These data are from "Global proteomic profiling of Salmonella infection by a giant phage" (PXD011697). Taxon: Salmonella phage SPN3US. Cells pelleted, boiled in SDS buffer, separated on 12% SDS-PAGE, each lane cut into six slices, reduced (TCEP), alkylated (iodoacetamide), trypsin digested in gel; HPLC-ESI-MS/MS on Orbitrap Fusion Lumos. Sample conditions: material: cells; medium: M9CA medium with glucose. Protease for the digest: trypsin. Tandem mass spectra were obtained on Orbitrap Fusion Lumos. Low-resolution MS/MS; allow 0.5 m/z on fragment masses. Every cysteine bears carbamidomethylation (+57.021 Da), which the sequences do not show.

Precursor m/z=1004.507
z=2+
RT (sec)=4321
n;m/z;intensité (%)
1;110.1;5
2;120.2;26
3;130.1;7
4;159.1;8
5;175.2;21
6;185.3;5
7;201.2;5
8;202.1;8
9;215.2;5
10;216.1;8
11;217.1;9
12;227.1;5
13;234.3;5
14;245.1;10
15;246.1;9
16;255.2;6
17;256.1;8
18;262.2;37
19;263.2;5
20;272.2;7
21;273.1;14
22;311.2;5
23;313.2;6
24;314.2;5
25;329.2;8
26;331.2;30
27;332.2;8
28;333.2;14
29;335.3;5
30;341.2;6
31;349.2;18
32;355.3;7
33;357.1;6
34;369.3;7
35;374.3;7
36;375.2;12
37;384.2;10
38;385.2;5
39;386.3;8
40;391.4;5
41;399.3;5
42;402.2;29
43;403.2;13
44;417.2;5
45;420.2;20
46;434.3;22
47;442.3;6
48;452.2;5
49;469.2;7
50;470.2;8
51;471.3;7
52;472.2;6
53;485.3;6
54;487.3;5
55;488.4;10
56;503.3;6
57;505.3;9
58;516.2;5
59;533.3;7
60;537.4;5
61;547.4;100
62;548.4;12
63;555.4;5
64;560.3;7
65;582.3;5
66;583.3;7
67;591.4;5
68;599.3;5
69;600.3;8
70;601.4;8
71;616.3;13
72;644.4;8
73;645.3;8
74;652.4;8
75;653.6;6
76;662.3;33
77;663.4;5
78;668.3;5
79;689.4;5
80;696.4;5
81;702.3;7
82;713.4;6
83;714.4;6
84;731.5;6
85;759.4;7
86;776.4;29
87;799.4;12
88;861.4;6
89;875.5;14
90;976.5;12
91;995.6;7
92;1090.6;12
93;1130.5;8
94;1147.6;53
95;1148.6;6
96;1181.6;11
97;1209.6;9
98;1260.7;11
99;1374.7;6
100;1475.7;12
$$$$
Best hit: FNSAITNLGNTVNN(deam)LTSAR
Confidence in the match: probable
Could also be: -
Formula: C84H138N26O31; Order taken from the database: F1-N2, S17-A18
Ion assignments: 175.2 -> y1, 234.3 -> a2, 245.1 -> b2-NH3, 262.2 -> b2, 331.2 -> b3-H2O, 333.2 -> y3, 349.2 -> b3, 402.2 -> b4-H2O, 417.2 -> y4-NH3, 420.2 -> b4, 434.3 -> y4, 505.3 -> a5, 516.2 -> b5-NH3, 533.3 -> b5, 547.4 -> y5, 548.4 -> y5 isotope, 616.3 -> b6-H2O, 644.4 -> y6-H2O, 645.3 -> y6-NH3, 662.3 -> y6, 663.4 -> y6 isotope, 759.4 -> y7-NH3, 776.4 -> y7, 861.4 -> b8, 875.5 -> y8, 976.5 -> y9, 995.6 -> prec-H2O(2+), 1090.6 -> y10, 1130.5 -> y11-NH3, 1147.6 -> y11, 1148.6 -> y11 isotope, 1260.7 -> y12, 1374.7 -> y13, 1475.7 -> y14